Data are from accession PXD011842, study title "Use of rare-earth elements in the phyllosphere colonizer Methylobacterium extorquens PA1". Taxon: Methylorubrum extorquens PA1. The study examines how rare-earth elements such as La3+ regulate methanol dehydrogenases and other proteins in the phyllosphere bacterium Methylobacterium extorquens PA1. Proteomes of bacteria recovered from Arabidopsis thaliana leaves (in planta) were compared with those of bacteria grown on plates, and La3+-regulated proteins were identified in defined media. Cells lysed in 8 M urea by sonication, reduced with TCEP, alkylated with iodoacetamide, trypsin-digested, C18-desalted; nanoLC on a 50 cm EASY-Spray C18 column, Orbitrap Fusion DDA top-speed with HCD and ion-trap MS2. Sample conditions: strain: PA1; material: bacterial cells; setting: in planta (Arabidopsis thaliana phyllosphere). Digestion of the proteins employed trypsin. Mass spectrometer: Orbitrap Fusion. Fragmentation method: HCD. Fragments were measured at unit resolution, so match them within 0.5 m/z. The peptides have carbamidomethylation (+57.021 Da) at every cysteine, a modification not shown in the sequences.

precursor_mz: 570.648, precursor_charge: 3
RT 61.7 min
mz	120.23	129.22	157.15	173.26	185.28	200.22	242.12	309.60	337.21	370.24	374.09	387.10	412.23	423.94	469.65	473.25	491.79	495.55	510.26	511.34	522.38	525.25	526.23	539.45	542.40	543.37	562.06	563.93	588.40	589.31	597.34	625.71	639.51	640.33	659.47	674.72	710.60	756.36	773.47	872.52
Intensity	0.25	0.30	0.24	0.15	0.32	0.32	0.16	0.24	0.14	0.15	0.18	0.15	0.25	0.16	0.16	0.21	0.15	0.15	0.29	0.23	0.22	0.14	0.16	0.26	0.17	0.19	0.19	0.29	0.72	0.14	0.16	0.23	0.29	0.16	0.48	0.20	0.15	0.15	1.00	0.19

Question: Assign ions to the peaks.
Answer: 773.47 (y7), 588.40 (y5), 659.47 (y6), 185.28 (b2), 639.51 (b7), 157.15 (y1-H2O or a2), 473.25 (y4), 872.52 (y8), 562.06 (b12^2), 469.65 (b10^2), 640.33 (b7 iso1), 710.60 (b8), 589.31 (y5 iso1)

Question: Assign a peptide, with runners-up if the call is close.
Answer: AILQAAAAQVNADVQAR - 99%

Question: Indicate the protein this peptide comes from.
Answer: TRAP transporter substrate-binding protein (KEC54_14330, A0AAX3W8Q1), residues 273 to 289; it is shared, with other genes numbering 2.

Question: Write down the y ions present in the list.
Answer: y4, y5, y6, y7 and y8.

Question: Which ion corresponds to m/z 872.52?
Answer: The ion at m/z 872.52 is y8, corresponding to the last 8 residues (VNADVQAR), charge 1+.

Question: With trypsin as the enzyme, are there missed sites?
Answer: No, none.